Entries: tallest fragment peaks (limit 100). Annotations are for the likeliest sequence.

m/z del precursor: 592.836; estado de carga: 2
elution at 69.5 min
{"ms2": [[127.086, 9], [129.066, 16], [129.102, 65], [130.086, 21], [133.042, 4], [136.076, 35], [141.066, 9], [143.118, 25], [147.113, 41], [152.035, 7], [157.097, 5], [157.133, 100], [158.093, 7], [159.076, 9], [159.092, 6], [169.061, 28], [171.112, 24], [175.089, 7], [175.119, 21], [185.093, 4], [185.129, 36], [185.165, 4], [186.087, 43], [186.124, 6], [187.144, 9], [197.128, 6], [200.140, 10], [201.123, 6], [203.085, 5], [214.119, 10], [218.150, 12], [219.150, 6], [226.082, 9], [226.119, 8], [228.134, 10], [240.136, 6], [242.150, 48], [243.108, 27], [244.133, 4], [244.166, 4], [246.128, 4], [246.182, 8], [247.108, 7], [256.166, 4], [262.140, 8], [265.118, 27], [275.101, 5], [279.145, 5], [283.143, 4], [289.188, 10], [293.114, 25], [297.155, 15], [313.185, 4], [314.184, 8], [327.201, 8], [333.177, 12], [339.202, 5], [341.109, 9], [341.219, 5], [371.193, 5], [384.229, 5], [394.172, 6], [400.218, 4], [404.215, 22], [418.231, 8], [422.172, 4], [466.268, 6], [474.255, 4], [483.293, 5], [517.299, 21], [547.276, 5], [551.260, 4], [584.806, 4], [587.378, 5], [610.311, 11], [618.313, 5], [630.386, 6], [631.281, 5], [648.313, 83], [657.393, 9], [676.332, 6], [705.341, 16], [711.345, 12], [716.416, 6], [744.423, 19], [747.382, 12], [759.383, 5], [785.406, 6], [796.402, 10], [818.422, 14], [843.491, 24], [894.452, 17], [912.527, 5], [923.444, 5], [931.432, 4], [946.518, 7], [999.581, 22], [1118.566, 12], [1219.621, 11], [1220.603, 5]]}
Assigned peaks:
147.113: y1 +K
262.140: y2 +D
333.177: y3 +A
404.215: y4 +A
517.299: y5 +L
630.386: y6 +I
744.423: y7 +N
843.491: y8 +V
999.581: y10 +GV
186.087: b2 +GQ
243.108: b3 +G
129.102: y1-H2O
130.086: y1-NH3
244.133: y2-H2O
169.061: b2-NH3
226.082: b3-NH3
158.093: a2
256.166: GVV internal
313.185: VVN internal
327.201: VNI internal
341.219: NIL internal
371.193: LAAD internal
Sequence: GQGVVNILAADK
Certainty: confident, 99%
Not ruled out: -
Theoretical neutral mass: 1183.6561 Da
Share of listed intensity explained: 30%
Backbone bonds with an ion: 10 of 11
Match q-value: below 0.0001
Taxon: Cupriavidus metallidurans
Residues the ladder does not order: G1-Q2

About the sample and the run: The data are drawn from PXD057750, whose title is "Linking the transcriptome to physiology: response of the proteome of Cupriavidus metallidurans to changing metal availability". The sample analysed here came from Cupriavidus metallidurans CH34. Recorded for this sample: medium: Tris-buffered mineral salt medium with sodium gluconate. Cleavage enzyme: trypsin. Instrument used: Orbitrap Exploris 480. Fragmentation used: HCD.